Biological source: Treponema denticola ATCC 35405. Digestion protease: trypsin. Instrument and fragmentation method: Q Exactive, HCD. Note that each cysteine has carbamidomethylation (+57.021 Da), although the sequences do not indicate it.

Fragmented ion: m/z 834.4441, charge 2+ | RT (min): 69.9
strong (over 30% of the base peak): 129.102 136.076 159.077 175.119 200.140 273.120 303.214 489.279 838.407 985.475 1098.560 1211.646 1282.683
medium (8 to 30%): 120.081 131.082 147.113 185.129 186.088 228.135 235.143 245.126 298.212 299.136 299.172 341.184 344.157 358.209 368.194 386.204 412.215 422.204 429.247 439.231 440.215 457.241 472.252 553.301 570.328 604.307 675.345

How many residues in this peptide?
15 residues long.

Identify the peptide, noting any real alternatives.
#1 SANIALIFYADGEKR (0.99)

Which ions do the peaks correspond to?
175.119 y1
303.214 y2
489.279 y4
604.307 y5
675.345 y6
838.407 y7
985.475 y8
1098.560 y9
1211.646 y10
1282.683 y11
159.077 b2
273.120 b3
386.204 b4
457.241 b5
570.328 b6
472.252 y4-NH3
368.194 b4-H2O
439.231 b5-H2O
440.215 b5-NH3
553.301 b6-NH3
131.082 a2
245.126 a3
358.209 a4
429.247 a5
185.129 int. IA
186.088 int. AN
200.140 int. NI-CO
228.135 int. NI
298.212 int. IAL
299.172 int. ANI
120.081 imm(F)
136.076 imm(Y)

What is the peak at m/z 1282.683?
Identity of m/z 1282.683: y11 - the last 11 residues (ALIFYADGEKR), charge 1+.

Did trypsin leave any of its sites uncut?
Yes, 1; the enzyme did not cut after K14.